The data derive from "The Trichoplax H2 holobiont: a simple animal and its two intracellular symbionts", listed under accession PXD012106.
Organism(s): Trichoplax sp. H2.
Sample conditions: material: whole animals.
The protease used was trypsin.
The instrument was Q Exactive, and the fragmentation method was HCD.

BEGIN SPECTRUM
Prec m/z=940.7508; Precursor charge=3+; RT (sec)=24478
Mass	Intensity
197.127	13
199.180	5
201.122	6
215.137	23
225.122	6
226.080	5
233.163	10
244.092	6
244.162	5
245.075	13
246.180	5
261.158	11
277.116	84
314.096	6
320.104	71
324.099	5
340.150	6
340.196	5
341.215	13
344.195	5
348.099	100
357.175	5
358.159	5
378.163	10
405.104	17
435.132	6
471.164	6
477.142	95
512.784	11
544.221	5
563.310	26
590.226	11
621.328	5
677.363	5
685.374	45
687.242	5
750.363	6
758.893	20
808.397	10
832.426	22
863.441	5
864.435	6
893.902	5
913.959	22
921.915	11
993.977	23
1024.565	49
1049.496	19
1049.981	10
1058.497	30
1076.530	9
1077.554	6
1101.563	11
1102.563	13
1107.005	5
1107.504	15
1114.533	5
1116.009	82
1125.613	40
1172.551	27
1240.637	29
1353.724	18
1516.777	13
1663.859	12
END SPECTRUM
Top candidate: C(pyrocam)GFELDEC(cam)YFYLDTPNKPNWIR - 70%
Neutral mass: 2819.231 Da
Marked peaks:
| m/z | ion |
|---|---|
| 245.075 | internal DE |
| 277.116 | internal FE |
| 320.104 | a3 |
| 324.099 | internal C(cam)Y |
| 340.150 | internal ELD-H2O |
| 340.196 | internal PNK |
| 348.099 | b3 |
| 358.159 | internal ELD |
| 405.104 | internal DEC(cam) |
| 471.164 | internal C(cam)YF |
| 477.142 | b4 |
| 512.784 | y8 2+ |
| 563.310 | y9 2+ |
| 590.226 | b5 |
| 677.363 | y11 2+ |
| 685.374 | y5 |
| 687.242 | b6-H2O |
| 758.893 | y12 2+ |
| 832.426 | y13 2+ |
| 913.959 | y14 2+ |
| 993.977 | y15 2+ |
| 1024.565 | y8 |
| 1049.496 | y16-H2O 2+ |
| 1049.981 | y16-NH3 2+ |
| 1058.497 | y16 2+ |
| 1107.005 | y17-H2O 2+ |
| 1107.504 | y17-NH3 2+ |
| 1116.009 | y17 2+ |
| 1125.613 | y9 |
| 1172.551 | y18 2+ |
| 1240.637 | y10 |
| 1353.724 | y11 |
| 1516.777 | y12 |
| 1663.859 | y13 |